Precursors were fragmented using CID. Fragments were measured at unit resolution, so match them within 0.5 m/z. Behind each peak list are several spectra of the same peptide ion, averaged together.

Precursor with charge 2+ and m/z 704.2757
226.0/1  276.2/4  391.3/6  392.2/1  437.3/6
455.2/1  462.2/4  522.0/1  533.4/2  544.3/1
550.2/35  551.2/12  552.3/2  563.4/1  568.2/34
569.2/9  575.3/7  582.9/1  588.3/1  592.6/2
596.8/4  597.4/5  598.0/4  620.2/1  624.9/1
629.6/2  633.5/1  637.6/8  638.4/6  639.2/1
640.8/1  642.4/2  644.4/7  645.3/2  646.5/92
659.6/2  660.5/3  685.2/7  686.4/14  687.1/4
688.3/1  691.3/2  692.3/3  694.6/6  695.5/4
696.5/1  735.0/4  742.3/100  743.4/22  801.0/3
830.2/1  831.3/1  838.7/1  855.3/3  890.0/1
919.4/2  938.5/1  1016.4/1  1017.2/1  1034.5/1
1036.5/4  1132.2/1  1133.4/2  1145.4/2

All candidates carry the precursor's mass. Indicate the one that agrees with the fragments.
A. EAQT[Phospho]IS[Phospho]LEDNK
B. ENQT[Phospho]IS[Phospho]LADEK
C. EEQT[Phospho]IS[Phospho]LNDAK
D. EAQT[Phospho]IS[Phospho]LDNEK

Final answer: B, ENQT[Phospho]IS[Phospho]LADEK.

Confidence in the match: very strong, 99%
Fragment matches: y2 at 276.2 | y3 at 391.3 | y3 iso1 at 392.2 | b4-H3PO4 at 455.2 | y4 at 462.2 | b5-H3PO4 at 568.2 | b5-H3PO4 iso1 at 569.2 | y5 at 575.3 | y6-H3PO4 at 644.4 | y6-H3PO4 iso1 at 645.3 | y6 at 742.3 | y6 iso1 at 743.4 | y7 at 855.3 | b8-H3PO4 at 919.4 | y8-H3PO4 at 938.5 | b9-H3PO4 at 1034.5 | y8 at 1036.5